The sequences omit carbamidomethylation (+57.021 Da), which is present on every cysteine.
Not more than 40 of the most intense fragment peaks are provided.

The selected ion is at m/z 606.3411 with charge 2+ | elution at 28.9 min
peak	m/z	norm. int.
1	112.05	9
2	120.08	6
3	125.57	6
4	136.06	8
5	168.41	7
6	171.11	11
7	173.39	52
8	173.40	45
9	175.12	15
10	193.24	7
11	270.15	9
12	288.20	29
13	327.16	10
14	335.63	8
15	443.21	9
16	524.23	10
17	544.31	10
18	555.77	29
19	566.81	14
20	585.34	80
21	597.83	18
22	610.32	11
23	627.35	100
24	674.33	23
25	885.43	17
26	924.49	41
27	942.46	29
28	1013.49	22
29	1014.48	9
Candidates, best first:
1) RLELDPAEIR: 0.90
Elemental formula: C52H90N16O17
Monoisotopic mass: 1210.6670 Da
Precursor error: +0.5 ppm
Cleavages seen: 3 of 9
From protein: Carbon monoxide dehydrogenase large chain (cutL1, A0A0D8FW69)
Residues: 393-402
Organism: Ferrimicrobium acidiphilum
Residues whose order the peaks leave open: R1-D5, P6-E8
Marked peaks:
b5+: 627.35
y5+: 585.34
b8+: 924.49
y2+: 288.20
parent-NH3++: 597.83
y1+: 175.12
b5-NH3+: 610.32

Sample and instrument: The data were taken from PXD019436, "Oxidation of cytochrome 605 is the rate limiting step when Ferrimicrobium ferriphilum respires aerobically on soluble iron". This sample is of Ferrimicrobium acidiphilum DSM 19497 origin. Conditions of this sample: run type: fraction series; strain: DSM 19497; material: cells; fraction: basic reverse phase fraction 06. Proteolysis: trypsin. Peptides were fragmented with HCD and the spectra were recorded on Orbitrap Fusion.